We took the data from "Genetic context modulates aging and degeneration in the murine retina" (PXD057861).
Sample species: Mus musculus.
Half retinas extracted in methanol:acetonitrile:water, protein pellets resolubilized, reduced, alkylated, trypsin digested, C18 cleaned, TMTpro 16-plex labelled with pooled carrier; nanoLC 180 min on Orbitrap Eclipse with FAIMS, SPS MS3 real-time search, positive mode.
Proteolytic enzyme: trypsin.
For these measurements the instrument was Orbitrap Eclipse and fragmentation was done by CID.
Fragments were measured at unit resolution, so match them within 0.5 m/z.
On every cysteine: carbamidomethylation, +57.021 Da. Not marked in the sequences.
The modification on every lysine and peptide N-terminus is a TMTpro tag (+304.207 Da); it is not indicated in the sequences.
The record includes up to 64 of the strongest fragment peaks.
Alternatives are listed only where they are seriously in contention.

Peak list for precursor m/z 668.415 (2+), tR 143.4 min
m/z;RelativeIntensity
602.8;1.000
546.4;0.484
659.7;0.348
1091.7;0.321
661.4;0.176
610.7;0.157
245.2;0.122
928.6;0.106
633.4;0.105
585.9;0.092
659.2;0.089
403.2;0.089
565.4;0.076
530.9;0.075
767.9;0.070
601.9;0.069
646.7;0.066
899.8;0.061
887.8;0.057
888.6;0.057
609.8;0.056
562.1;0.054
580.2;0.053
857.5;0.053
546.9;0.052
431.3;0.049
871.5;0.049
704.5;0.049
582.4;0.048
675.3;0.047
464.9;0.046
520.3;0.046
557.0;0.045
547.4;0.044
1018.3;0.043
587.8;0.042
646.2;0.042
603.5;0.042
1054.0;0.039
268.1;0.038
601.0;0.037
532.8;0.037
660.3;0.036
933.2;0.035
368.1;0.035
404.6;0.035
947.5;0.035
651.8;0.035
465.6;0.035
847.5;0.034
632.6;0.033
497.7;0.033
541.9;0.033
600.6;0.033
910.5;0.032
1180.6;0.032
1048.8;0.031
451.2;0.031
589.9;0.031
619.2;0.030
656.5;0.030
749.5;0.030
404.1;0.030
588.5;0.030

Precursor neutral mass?
M = (m/z − 1.00728) × 2 = 1334.815 Da.

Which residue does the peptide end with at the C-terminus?
That is leucine or isoleucine (L/I).

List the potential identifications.
VTGVPLGYLL [very strong]

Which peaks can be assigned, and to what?
y2: 245.2
y6: 675.3
b4: 661.4
b6: 871.5
b7: 928.6
b8: 1091.7
b7-H2O: 910.5
a4: 633.4
prec-H2O²⁺: 659.7